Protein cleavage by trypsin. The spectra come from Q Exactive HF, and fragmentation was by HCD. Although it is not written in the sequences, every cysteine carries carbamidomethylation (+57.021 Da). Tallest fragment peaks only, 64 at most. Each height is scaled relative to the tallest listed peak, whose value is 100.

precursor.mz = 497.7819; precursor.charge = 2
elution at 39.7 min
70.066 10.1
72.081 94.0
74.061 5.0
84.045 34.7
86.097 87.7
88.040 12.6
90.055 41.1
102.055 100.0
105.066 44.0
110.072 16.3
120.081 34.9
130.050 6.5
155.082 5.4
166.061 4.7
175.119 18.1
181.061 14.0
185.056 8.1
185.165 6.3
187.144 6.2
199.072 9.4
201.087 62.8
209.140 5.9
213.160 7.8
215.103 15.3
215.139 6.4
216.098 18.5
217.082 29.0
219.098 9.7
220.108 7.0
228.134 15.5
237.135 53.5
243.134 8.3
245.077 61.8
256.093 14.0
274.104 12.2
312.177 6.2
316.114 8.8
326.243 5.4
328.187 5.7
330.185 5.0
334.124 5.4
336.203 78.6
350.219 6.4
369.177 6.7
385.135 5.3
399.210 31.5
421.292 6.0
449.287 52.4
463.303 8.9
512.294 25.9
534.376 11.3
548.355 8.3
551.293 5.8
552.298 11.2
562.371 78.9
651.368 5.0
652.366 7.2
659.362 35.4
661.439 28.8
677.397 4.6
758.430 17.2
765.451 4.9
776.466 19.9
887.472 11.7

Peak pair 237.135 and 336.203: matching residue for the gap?
The gap comes to 99.068. The residue that fits is valine (V), residue mass 99.068.

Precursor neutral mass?
From (m/z − 1.00728) × 2 we get 993.549 Da.

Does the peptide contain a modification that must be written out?
No.

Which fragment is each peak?
90.055 = y1, 219.098 = y2, 334.124 = y3, 659.362 = y6, 758.430 = y7, 237.135 = b2, 336.203 = b3, 449.287 = b4, 562.371 = b5, 661.439 = b6, 776.466 = b7, 201.087 = y2-H2O, 316.114 = y3-H2O, 209.140 = a2, 421.292 = a4, 534.376 = a5, 185.165 = int(VI-CO), 213.160 = int(VI), 215.103 = int(VD), 217.082 = int(DE-CO), 245.077 = int(DE), 326.243 = int(VIL), 328.187 = int(LVD), 350.219 = int(HVI), 463.303 = int(HVIL), 72.081 = Imm-V, 84.045 = Imm-E-H2O, 86.097 = Imm-L/I, 88.040 = Imm-D, 102.055 = Imm-E, 110.072 = Imm-H

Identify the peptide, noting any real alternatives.
VHVILVDEA
How sure: 99%

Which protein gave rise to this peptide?
Hypothetical membrane spanning protein (H16_A2588, Q0K8K0), residues 220 to 228.

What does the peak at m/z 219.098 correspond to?
At m/z 219.098: y2, corresponding to the last 2 residues (EA), charge 1+.

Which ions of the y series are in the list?
y1, y2, y3, y6 and y7.

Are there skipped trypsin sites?
Zero.